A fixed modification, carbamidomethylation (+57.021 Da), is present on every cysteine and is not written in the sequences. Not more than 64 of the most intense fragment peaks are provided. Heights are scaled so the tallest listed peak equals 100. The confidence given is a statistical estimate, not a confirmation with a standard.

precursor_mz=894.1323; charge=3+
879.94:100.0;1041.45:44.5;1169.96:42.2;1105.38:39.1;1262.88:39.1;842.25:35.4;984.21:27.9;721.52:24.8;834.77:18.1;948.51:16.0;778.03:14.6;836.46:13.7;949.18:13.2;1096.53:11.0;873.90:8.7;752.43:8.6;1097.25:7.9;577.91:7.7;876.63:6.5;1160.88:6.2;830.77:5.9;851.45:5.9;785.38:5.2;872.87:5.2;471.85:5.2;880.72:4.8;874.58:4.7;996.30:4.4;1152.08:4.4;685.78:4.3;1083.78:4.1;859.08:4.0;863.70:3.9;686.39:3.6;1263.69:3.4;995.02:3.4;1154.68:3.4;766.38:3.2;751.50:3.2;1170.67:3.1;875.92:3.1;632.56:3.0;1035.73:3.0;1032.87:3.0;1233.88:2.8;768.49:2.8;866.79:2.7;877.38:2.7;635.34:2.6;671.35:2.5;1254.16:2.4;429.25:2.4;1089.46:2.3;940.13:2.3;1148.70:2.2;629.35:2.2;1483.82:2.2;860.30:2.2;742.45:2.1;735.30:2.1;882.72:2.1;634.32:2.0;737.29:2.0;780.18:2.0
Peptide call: (+43.01)-LGEEQNADILIATDPDADRLGIAVK (prob. 0.80)
Neutral mass: 2679.375 Da
Fragment ions: 635.34 = y12(2+), 685.78 = y13(2+), 721.52 = y14(2+), 778.03 = y15(2+), 785.38 = b7, 834.77 = y16(2+), 836.46 = y24-H2O(3+) or y24-NH3(3+), 842.25 = y24(3+), 948.51 = y18(2+), 984.21 = y19(2+), 1041.45 = y20(2+) or b19(2+), 1096.53 = y21-H2O(2+) or y21-NH3(2+), 1105.38 = y21(2+), 1154.68 = y11, 1169.96 = y22(2+), 1262.88 = y24(2+)

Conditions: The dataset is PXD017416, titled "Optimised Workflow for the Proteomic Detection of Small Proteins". Material from Bacillus subtilis subsp. subtilis str. 168 was analysed. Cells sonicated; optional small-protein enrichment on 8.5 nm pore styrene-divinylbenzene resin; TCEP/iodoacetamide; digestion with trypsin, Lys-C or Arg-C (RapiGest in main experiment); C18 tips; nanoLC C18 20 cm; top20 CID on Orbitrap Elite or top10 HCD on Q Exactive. Sample details: strain: 168 trp+; material: cells; extract: Lys-C digest; method: LTQ Orbitrap Elite, CID. The protease here was trypsin. Precursors were fragmented using CID. Fragment m/z values are accurate only to about 0.5.